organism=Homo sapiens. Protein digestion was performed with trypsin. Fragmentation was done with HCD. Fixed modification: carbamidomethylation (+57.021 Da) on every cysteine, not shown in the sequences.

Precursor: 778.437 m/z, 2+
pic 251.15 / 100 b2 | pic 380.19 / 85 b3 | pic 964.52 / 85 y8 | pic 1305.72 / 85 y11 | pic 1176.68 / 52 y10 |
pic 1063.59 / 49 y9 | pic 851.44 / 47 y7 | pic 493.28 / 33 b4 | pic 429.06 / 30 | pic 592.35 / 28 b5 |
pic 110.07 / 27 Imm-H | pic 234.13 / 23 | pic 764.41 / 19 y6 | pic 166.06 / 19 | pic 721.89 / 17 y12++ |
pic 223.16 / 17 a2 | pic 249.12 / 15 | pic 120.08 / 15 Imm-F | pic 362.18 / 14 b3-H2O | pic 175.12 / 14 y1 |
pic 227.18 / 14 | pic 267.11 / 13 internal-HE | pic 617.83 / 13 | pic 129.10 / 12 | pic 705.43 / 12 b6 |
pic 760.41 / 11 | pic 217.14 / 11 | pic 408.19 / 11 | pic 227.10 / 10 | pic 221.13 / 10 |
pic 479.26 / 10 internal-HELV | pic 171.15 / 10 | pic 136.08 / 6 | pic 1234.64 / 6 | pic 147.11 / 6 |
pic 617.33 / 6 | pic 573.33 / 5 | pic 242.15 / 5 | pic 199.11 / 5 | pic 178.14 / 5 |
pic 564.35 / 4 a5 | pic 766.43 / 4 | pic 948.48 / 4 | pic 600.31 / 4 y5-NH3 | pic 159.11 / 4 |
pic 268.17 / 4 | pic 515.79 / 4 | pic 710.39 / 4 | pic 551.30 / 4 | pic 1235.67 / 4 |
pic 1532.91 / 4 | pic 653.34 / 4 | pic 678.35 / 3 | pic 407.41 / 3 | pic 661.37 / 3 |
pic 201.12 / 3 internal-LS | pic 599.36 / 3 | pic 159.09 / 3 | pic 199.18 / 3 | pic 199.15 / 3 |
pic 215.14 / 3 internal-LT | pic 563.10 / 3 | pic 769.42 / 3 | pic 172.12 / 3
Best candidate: LHELVLSFNNLTR (firm)
Mods: none | Stretches of unproven order: F8-T12